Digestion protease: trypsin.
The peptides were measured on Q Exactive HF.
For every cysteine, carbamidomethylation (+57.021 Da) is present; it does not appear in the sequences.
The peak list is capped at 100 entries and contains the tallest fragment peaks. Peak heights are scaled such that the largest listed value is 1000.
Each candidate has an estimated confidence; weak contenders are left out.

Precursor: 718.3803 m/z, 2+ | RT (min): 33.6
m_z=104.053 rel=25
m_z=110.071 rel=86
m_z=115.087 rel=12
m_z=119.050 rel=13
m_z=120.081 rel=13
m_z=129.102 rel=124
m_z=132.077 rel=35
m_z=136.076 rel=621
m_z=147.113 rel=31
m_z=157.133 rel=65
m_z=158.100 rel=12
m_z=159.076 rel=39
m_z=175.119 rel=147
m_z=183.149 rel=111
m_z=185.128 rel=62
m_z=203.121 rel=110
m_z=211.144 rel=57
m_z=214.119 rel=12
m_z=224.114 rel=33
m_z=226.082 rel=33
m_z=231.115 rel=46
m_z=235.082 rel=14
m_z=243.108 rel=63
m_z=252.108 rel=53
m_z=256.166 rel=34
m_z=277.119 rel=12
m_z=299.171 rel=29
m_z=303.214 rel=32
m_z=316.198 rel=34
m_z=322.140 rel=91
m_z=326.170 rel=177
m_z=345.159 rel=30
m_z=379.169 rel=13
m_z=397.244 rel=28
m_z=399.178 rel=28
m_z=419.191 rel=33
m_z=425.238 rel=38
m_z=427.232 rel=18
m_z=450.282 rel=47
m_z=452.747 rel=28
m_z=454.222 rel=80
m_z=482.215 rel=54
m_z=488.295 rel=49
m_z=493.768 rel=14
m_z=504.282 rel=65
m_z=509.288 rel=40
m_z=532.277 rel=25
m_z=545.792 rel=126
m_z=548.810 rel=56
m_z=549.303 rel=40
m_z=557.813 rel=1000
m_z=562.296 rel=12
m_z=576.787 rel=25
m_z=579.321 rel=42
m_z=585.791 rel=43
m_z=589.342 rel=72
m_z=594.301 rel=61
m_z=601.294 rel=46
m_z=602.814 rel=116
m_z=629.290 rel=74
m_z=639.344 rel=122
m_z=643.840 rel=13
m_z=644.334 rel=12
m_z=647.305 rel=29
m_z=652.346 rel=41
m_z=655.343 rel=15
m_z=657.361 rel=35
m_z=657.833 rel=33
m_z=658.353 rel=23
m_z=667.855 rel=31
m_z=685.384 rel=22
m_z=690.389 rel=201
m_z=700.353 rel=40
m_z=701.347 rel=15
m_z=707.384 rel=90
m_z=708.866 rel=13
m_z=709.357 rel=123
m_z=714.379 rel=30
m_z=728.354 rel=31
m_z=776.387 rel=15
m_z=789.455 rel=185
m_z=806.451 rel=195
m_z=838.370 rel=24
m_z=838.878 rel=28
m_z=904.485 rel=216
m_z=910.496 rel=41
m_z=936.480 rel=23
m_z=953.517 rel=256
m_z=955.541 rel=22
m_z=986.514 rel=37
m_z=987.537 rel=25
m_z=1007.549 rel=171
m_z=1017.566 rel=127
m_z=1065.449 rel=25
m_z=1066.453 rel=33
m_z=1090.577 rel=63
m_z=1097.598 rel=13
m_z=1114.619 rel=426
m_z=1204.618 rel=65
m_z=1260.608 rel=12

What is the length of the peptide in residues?
13 residues.

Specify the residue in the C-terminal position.
K, that is, lysine.

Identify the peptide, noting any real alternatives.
{"TGYPLDVTTGQRK": "high, 99%"}

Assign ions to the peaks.
557.813	y10++
136.076	imm(Y)
1114.619	y10+
904.485	y8+
690.389	y6+
789.455	y7+
326.170	internal PLD
1017.566	y9+
129.102	y1-H2O+
639.344	y11++
183.149	internal PL-CO
322.140	b3+
629.290	b6-H2O+
589.342	y5+
504.282	a5+
211.144	internal PL
548.810	y10-H2O++
488.295	y4+
509.288	y9++
549.303	y10-NH3++
159.076	b2+
425.238	internal PLDV
419.191	b4+
303.214	y2+
728.354	b7-H2O+
667.855	y12++
147.113	y1+
647.305	b6+
452.747	y8++
532.277	b5+
1097.598	y10-NH3+